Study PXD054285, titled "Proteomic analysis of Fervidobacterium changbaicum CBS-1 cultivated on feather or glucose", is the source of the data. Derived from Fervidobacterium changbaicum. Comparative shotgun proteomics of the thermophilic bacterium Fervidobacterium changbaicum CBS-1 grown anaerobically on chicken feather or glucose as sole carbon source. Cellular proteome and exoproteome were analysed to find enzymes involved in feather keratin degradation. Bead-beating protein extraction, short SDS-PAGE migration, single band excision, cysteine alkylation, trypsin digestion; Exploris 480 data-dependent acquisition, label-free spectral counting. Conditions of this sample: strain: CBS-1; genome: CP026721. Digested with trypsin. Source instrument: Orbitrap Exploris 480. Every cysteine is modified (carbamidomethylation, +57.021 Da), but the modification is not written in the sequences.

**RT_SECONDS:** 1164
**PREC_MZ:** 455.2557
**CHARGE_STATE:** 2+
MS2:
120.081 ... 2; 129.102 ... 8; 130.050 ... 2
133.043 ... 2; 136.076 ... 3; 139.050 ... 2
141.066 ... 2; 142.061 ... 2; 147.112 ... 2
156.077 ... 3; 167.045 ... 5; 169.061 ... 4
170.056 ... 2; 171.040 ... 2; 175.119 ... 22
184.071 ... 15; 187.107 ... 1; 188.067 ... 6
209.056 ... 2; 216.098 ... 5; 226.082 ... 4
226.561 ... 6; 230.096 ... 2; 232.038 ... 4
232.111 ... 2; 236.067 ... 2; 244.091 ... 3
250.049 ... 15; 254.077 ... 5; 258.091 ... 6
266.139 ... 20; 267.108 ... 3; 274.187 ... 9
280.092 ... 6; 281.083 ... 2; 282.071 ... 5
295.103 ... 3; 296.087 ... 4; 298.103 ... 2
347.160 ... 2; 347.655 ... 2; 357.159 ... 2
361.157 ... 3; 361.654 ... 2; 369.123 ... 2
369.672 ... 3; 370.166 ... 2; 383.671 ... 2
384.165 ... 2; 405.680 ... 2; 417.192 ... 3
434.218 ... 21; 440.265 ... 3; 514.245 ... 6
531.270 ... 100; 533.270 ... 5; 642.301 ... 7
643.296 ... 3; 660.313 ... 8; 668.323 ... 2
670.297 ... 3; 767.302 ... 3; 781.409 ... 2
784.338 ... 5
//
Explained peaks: 147.112 -> y1+, 668.323 -> y6+, 781.409 -> y7+, 129.102 -> y1-H2O+, 187.107 -> y2-NH3+, 120.081 -> Imm-F
Proposed sequence: KLSETFGK [0.90]
Modified residues: none | Calculated mass: 908.4967 Da | Intensity explained: 5% | Cleavages seen: 3 of 7 | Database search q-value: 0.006 | From protein: Cell division protein FtsA (ftsA, A0ABX5QPV3) | Residues: 416-423 | Observed mass: 908.497 Da | Residues the ladder does not order: S3-G7